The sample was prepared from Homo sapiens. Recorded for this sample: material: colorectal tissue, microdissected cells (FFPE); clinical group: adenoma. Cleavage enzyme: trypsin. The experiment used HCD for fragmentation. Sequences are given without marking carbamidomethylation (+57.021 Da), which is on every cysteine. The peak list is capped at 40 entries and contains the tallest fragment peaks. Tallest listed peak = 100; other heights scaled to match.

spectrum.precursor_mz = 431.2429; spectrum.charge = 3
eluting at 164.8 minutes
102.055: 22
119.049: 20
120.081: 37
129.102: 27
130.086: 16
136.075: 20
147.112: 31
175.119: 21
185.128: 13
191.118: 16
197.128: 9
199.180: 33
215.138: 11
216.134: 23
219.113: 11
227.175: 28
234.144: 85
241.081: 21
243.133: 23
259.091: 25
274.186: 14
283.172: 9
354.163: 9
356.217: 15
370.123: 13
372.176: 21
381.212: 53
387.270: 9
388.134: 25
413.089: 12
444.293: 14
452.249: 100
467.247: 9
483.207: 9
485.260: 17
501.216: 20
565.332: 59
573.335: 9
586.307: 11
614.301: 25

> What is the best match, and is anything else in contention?
- LLEEEIIAFSK | 0.99

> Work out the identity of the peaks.
102.055,imm(E)
120.081,imm(F)
129.102,y1-H2O+
130.086,y1-NH3+
147.112,y1+
185.128,internal-IA
191.118,internal-AF-CO
199.180,a2+
215.138,internal-LE-CO
216.134,y2-H2O+
219.113,internal-AF
227.175,b2+
234.144,y2+
241.081,internal-EE-H2O
243.133,internal-LE
259.091,internal-EE
283.172,y5++
354.163,internal-LEE-H2O
356.217,b3+
370.123,internal-EEE-H2O
372.176,internal-LEE
381.212,y3+
388.134,internal-EEE
452.249,y4+
467.247,b4-H2O+
485.260,b4+
501.216,internal-LEEE
565.332,y5+
586.307,a5+
614.301,b5+